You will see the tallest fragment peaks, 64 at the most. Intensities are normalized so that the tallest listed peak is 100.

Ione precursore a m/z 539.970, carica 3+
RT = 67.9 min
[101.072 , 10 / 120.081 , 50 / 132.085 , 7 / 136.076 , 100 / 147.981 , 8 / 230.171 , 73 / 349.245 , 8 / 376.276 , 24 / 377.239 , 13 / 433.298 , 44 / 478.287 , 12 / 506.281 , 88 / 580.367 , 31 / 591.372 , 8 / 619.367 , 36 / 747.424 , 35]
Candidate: [+229.1629]-FELQYQFGK[+229.1629]
Confidence in the match: almost certain, 99%
Could also be: -
Chemical formula: C72[13C]8H118N14[15N]2O19; Intensity explained: 97%; Bonds covered: 7 of 8; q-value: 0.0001; Protein: Cardiac troponin T (tnnt2a, Q90Y46); Species: Danio rerio; Neutral mass: 1616.888 Da; Order taken from the database: Y5-Q6
Peak assignments: 101.072 is Q immonium; 120.081 is F immonium; 136.076 is Y immonium; 230.171 is whole tag; 349.245 is a1; 376.276 is y1; 377.239 is b1; 433.298 is y2; 478.287 is a2; 506.281 is b2; 580.367 is y3; 591.372 is a3; 619.367 is b3; 747.424 is b4

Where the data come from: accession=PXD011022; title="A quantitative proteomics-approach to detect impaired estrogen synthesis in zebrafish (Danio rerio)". The specimen is from Danio rerio. Tissue homogenized in urea/thiourea/CHAPS/TEAB; TCEP reduction, iodoacetamide alkylation, overnight trypsin digestion; TMT-6plex labelling and pooling; nanoLC gradient 5–95% acetonitrile, data-dependent acquisition on Q Exactive. Recorded for this sample: material: liver; time: 21 days exposure. Proteins were subjected to digestion with trypsin. Instrument used: Q Exactive.